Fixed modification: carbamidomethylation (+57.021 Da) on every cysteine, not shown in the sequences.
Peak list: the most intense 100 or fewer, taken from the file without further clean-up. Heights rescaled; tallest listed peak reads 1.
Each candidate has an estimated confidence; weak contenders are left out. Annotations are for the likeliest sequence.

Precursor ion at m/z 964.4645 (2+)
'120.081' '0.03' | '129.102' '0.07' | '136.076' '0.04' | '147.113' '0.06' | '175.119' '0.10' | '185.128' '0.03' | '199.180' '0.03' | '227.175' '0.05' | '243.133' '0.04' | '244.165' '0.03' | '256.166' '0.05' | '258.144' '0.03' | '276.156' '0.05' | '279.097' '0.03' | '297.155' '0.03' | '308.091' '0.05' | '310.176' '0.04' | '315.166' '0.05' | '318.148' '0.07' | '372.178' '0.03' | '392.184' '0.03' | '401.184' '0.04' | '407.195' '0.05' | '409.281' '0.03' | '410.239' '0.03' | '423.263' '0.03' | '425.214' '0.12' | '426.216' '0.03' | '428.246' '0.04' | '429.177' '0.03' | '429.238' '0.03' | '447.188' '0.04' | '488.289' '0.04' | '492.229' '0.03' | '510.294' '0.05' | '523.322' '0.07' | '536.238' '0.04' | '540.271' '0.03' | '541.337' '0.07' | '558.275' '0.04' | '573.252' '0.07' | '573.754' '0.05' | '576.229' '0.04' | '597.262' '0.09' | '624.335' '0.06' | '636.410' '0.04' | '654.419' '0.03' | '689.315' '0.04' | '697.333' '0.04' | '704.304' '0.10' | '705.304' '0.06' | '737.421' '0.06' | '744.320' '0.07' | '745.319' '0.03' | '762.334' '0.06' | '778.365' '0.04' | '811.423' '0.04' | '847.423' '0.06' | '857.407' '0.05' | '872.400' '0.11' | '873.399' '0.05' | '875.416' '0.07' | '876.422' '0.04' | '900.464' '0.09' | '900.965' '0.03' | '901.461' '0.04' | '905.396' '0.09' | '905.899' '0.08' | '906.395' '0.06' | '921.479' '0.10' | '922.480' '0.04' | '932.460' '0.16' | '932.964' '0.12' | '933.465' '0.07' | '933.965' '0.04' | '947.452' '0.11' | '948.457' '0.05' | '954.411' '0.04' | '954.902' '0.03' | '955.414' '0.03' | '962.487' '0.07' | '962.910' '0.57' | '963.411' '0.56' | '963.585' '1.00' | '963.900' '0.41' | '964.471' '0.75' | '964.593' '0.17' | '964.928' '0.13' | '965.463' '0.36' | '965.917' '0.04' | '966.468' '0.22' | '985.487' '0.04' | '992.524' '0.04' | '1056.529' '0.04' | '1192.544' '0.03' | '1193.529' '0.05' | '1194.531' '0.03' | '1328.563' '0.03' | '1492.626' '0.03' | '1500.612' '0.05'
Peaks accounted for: 147.113 = y(1) +K; 276.156 = y(2) +E; 492.229 = y(4) +TD; 704.304 = y(6) +PD; 872.400 = y(8) +PA; 985.487 = y(9) +L; 318.148 = b(3) +GLM(ox); 447.188 = b(4) +E; 697.333 = b(6) +LH; 1056.529 = b(9) +M(ox)VL; 129.102 = y(1)-H2O; 258.144 = y(2)-H2O; 429.177 = b(4)-H2O; 992.524 = b(9)-CH4SO; 932.460 = precursor-CH4SO++; 705.304 = y(6) isotope; 873.399 = y(8) isotope; 932.964 = precursor-CH4SO++ isotope; 933.465 = precursor-CH4SO++ 2nd isotope; 933.965 = precursor-CH4SO++ 3rd isotope
Peptide candidates:
#1 GLM(ox)ELHM(ox)VLPAPDTDEK 99%
Calculated mass: 1926.9067 Da | Cleavages seen: 9 of 16 | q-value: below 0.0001 | Source protein: Stalled ribosome sensor GCN1 (GCN1, Q92616) | Protein's organism: Homo sapiens | Neutral mass: 1926.914 Da | Residues the ladder does not order: G1-M3, L5-H6, M7-V8, P10-A11, P12-D13, T14-D15

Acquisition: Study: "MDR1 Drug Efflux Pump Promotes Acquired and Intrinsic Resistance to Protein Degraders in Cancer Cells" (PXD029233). Sample from Homo sapiens. Conditions of this sample: strain: SUM159; material: cancer cells; resistance: MZ1-resistant; extract: total proteome. Protein digestion was performed with trypsin. Acquired with HCD fragmentation.